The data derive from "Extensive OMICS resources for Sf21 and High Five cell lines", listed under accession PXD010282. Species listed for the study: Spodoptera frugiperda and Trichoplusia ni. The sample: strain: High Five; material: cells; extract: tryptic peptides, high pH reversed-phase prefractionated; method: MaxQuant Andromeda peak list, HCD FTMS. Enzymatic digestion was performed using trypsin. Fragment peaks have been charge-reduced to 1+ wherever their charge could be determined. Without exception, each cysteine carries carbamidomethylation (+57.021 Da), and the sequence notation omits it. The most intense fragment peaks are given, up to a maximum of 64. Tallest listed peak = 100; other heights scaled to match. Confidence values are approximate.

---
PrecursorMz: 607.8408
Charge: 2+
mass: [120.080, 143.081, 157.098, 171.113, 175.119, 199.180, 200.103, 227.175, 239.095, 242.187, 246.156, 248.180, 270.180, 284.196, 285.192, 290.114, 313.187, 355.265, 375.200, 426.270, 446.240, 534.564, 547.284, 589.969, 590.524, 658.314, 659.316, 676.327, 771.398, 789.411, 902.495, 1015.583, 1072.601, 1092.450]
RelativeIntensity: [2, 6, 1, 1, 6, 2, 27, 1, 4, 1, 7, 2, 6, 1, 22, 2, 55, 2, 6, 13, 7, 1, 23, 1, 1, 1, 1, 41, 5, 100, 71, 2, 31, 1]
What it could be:
* [Carbamyl]-VGIILETAEAR: possible, 45%
* [Carbamyl]-VGLILETAEAR: possible, 45%
The I/L forms fit the peaks equally well.
Neutral mass: 1213.667 Da
What each peak is under the best match:
| m/z | ion |
|---|---|
| 175.12 | y1 |
| 246.16 | y2 |
| 375.20 | y3 |
| 446.24 | y4 |
| 547.28 | y5 |
| 676.33 | y6 |
| 789.41 | y7 |
| 902.50 | y8 |
| 1015.58 | y9 |
| 1072.60 | y10 |
| 143.08 | b1 |
| 200.10 | b2 |
| 313.19 | b3 |
| 426.27 | b4 |
| 658.31 | y6-H2O |
| 771.40 | y7-H2O |
| 285.19 | a3 |
| 171.11 | int GI |
| 199.18 | int II-CO |
| 227.18 | int II |
| 284.20 | int GII |